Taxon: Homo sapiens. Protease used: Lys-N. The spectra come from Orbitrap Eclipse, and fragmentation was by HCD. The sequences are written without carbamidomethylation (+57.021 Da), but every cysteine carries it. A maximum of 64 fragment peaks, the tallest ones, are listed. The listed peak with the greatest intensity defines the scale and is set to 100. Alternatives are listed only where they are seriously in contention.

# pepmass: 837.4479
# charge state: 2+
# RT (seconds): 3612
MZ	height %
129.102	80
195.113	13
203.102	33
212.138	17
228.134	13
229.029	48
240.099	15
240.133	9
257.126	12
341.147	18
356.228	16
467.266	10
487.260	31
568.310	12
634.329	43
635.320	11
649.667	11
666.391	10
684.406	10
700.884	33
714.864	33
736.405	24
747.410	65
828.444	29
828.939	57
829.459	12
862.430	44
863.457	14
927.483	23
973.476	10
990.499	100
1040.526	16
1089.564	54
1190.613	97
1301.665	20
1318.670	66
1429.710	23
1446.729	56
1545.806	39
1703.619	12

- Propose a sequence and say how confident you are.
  {"KVQQTVQDLFGRAPS": 0.99}

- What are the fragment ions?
  203.10: y2 +PS
487.26: y5 +GRA
634.33: y6 +F
747.41: y7 +L
862.43: y8 +D
990.50: y9 +Q
1089.56: y10 +V
1190.61: y11 +T
1318.67: y12 +Q
1446.73: y13 +Q
1545.81: y14 +V
356.23: b3 +KVQ
684.41: b6 +QTV
927.48: b8 +QD
700.88: b12^2+
736.41: b13^2+ +A
973.48: y9-NH3
1429.71: y13-NH3
714.86: y13-H2O^2+
467.27: b4-NH3
568.31: b5-NH3
666.39: b6-H2O
828.44: precursor-H2O^2+
828.94: precursor-NH3^2+
228.13: internal-VQ

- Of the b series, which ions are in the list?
  b3, b6, b8, b12 and b13.

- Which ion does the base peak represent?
  m/z 990.499 is y9: the last 9 residues (QDLFGRAPS), charge 1+.

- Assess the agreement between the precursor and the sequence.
  The m/z calculates to 837.4521, so the error is -5.0 ppm.